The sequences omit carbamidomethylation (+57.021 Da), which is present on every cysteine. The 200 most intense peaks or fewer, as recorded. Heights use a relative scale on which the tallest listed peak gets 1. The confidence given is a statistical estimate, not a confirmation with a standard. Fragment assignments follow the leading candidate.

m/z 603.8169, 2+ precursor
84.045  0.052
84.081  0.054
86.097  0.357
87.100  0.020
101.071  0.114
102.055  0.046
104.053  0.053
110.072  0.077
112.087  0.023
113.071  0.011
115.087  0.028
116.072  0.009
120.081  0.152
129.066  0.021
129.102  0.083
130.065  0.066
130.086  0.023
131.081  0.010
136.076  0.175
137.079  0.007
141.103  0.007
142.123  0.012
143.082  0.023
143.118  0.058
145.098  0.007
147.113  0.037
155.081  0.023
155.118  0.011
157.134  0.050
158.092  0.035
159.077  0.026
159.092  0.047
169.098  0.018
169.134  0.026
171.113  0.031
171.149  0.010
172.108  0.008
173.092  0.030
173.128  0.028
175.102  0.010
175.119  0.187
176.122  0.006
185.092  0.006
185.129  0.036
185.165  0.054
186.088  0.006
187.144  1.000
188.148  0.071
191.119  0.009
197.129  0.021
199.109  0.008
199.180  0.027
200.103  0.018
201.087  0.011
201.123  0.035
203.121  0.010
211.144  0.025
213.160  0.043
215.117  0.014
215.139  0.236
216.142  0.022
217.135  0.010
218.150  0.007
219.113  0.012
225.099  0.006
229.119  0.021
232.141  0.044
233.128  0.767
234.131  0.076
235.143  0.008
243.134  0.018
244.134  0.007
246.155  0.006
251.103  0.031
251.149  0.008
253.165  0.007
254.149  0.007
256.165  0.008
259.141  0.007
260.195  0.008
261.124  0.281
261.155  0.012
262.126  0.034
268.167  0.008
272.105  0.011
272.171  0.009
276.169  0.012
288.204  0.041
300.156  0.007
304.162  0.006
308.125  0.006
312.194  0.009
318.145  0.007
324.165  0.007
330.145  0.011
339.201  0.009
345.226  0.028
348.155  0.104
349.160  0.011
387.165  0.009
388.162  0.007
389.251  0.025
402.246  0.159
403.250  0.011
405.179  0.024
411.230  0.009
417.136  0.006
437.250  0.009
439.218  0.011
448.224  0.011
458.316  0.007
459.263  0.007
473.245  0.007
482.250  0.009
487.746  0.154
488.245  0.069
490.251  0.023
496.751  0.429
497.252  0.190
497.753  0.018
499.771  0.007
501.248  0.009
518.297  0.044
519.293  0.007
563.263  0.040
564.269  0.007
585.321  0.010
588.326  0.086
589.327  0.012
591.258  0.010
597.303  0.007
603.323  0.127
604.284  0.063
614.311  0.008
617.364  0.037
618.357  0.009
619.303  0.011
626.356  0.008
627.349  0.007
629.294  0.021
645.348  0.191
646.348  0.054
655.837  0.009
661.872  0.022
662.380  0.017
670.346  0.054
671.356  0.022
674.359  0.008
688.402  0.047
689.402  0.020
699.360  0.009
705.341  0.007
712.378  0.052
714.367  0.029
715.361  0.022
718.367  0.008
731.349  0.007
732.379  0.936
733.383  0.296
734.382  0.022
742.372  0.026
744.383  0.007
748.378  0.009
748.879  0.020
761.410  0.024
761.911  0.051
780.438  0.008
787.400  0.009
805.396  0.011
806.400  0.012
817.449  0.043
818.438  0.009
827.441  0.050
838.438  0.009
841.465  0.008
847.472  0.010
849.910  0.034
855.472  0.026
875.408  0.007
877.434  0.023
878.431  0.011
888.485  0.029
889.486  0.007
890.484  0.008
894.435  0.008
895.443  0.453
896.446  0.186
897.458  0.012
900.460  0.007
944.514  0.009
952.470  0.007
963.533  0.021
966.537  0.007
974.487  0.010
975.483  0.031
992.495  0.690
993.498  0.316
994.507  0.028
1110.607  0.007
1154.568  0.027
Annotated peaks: 175.119 = y1 +R, 232.141 = y2 +G, 345.226 = y3 +L, 402.246 = y4 +G, 588.326 = y5 +W, 645.348 = y6 +G, 732.379 = y7 +S, 895.443 = y8 +Y, 448.224 = y8(2+), 992.495 = y9 +P, 496.751 = y9(2+), 215.139 = b2 +TL, 312.194 = b3 +P, 619.303 = b6 +YSG, 158.092 = y1-NH3, 215.117 = y2-NH3, 714.367 = y7-H2O, 877.434 = y8-H2O, 439.218 = y8-H2O(2+), 974.487 = y9-H2O, 487.746 = y9-H2O(2+), 197.129 = b2-H2O, 187.144 = a2, 143.118 = int GL-CO, 171.113 = int GL, 211.144 = int LP, 233.128 = int PY-CO, 251.103 = int YS, 261.124 = int PY, 308.125 = int YSG, 330.145 = int PYS-H2O, 348.155 = int PYS, 388.162 = int SGWG, 405.179 = int PYSG, 591.258 = int PYSGW, 86.097 = imm(L/I), 112.087 = imm(R-NH3), 136.076 = imm(Y), 159.092 = imm(W), 87.100 = imm(L/I)+i, 137.079 = imm(Y)+i, 176.122 = y1+i, 188.148 = a2+i, 216.142 = b2+i, 234.131 = int PY-CO+i, 262.126 = int PY+i, 349.160 = int PYS+i, 403.250 = y4+i, 488.245 = y9-H2O(2+)+i, 497.252 = y9(2+)+i, 497.753 = y9(2+)+2i, 589.327 = y5+i, 646.348 = y6+i, 733.383 = y7+i, 734.382 = y7+2i, 878.431 = y8-H2O+i, 896.446 = y8+i, 993.498 = y9+i, 994.507 = y9+2i
ID: TLPYSGWGLGR (very high, 99%)
Molecular formula: C56H83N15O15
Explained intensity: 73%
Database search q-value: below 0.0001
Precursor neutral mass: 1205.619 Da
Residues the ladder does not order: T1-L2

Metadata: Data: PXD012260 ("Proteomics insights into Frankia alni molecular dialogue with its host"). The biological source of the sample is Frankia alni ACN14a. Recorded for this sample: strain: ACN14a. Cleaved with trypsin. The mass spectrometer used for acquisition was Q Exactive.